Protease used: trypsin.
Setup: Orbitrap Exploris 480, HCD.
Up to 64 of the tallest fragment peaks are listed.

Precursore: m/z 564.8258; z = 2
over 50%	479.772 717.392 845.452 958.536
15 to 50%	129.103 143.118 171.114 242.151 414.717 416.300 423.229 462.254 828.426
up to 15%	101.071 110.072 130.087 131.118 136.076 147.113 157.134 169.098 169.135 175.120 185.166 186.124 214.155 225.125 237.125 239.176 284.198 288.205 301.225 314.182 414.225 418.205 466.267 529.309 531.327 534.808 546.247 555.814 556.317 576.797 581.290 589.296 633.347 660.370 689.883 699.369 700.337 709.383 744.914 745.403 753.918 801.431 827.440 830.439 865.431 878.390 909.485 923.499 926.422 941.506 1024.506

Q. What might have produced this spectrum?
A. AVLQGEDLRK, probability 0.99

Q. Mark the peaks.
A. {"imm. Q": 101.07, "y1-H2O": 129.10, "y1-NH3": 130.09, "a2": 143.12, "y1": 147.11, "b2": 171.11, "int(LQ-CO)": 214.16, "int(LQ)": 242.15, "b3": 284.20, "y7-H2O 2+": 414.23, "y7-NH3 2+": 414.72, "y3": 416.30, "y7 2+": 423.23, "y8 2+": 479.77, "y9 2+": 529.31, "y4": 531.33, "p-H2O 2+": 555.81, "p-NH3 2+": 556.32, "b6-NH3": 581.29, "y5": 660.37, "y6": 717.39, "y7-H2O": 827.44, "y7-NH3": 828.43, "y7": 845.45, "y8-NH3": 941.51, "y8": 958.54}

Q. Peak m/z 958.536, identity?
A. Ion y8 is the peak at m/z 958.536: the last 8 residues (LQGEDLRK), charge 1+.